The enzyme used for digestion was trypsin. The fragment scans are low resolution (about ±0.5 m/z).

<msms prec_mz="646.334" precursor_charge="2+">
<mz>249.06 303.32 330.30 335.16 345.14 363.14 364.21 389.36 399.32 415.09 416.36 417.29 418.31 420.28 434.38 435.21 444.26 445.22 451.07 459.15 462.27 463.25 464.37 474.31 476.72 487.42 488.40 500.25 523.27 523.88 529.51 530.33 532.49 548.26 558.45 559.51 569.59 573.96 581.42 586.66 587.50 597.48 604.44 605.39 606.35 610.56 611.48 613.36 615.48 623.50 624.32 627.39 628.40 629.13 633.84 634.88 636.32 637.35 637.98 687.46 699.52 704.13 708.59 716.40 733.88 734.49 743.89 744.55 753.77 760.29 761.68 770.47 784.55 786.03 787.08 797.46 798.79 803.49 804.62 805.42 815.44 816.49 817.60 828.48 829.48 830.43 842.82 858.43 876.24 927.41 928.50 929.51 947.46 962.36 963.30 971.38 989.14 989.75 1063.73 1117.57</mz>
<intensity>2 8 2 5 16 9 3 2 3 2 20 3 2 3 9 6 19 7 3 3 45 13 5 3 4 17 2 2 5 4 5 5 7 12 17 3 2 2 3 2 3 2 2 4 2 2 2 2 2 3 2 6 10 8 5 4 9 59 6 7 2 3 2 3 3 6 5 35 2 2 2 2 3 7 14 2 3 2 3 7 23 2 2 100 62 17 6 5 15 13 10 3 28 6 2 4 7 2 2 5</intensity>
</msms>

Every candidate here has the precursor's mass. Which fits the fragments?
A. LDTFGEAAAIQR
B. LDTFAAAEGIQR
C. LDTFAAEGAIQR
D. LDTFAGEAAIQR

D = LDTFAGEAAIQR. b and y ions matched to peaks: 15 for A, 12 for B, 14 for C and 18 for D.

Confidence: near certain
Fragment assignments:
303.32,y2
330.30,b3
416.36,y3
417.29,y3+i
487.42,y4
488.40,y4+i
548.26,b5
558.45,y5
559.51,y5+i
587.50,b6-18
605.39,b6
637.35,parent-18^2
687.46,y6
716.40,b7-18
734.49,b7
744.55,y7
797.46,y8-18
805.42,b8
815.44,y8
816.49,y8+i
858.43,b9-18
1117.57,b11